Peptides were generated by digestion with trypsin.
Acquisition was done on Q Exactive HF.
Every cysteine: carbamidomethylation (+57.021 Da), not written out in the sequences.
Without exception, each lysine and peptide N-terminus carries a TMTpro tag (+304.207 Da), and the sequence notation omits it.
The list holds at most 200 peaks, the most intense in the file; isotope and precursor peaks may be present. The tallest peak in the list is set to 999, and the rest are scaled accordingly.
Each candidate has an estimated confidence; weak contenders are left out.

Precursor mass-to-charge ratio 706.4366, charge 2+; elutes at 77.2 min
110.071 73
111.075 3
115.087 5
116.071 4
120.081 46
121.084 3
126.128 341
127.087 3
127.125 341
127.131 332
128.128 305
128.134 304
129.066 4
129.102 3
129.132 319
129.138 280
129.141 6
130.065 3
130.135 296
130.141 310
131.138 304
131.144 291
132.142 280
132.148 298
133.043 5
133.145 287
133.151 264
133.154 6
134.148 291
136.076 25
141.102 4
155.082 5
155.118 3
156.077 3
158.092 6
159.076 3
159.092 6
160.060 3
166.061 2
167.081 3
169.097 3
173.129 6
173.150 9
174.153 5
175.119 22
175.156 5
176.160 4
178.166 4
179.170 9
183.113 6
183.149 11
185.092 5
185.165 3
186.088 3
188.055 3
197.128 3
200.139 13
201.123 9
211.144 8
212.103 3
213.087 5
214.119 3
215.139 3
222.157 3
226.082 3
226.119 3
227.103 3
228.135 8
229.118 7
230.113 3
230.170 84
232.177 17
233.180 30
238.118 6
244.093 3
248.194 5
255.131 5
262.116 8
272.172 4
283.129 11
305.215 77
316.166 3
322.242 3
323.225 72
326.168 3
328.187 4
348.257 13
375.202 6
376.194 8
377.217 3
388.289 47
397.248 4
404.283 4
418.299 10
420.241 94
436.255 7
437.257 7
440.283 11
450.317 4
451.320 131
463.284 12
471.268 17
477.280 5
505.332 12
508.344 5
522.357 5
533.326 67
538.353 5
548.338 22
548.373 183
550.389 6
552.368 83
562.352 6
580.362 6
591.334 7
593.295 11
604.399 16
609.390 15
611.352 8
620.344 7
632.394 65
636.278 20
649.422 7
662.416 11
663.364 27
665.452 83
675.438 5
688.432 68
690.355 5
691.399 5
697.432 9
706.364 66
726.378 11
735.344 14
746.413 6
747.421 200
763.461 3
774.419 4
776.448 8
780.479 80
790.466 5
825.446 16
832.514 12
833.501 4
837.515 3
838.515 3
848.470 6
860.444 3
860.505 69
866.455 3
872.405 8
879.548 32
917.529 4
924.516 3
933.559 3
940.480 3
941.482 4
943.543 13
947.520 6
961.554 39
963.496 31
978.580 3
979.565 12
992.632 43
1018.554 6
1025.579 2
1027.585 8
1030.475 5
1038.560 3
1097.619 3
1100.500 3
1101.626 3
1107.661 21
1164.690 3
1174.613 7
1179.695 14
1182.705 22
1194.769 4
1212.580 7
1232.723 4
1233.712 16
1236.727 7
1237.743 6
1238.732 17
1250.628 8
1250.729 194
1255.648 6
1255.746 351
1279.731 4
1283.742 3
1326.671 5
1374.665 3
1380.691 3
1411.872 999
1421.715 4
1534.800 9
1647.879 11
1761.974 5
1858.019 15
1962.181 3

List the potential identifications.
DLVDITK
Probability correct: 0.99

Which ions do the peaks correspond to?
126.128 = tag reporter, 127.125 = tag reporter, 127.131 = tag reporter, 128.128 = tag reporter, 128.134 = tag reporter, 129.132 = tag reporter, 129.138 = tag reporter, 129.141 = tag reporter, 130.135 = tag reporter, 130.141 = tag reporter, 131.138 = tag reporter, 131.144 = tag reporter, 132.142 = tag reporter, 132.148 = tag reporter, 133.145 = tag reporter, 133.151 = tag reporter, 133.154 = tag reporter, 134.148 = tag reporter, 305.215 = intact tag, 328.187 = int. LVD, 420.241 = b1, 451.320 = y1, 505.332 = a2, 533.326 = b2, 552.368 = y2, 604.399 = a3, 632.394 = b3, 665.452 = y3, 697.432 = prec-H2O 2+, 747.421 = b4, 780.479 = y4, 832.514 = a5, 860.505 = b5, 879.548 = y5, 933.559 = a6, 943.543 = b6-H2O, 961.554 = b6, 992.632 = y6, 1411.872 = prec

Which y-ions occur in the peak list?
y1, y2, y3, y4, y5 and y6.

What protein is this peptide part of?
General transcription factor IIF subunit 2 (Gtf2f2, Q01750), residues 201 to 207.

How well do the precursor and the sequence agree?
The expected m/z is 706.4362, making the error +0.5 ppm.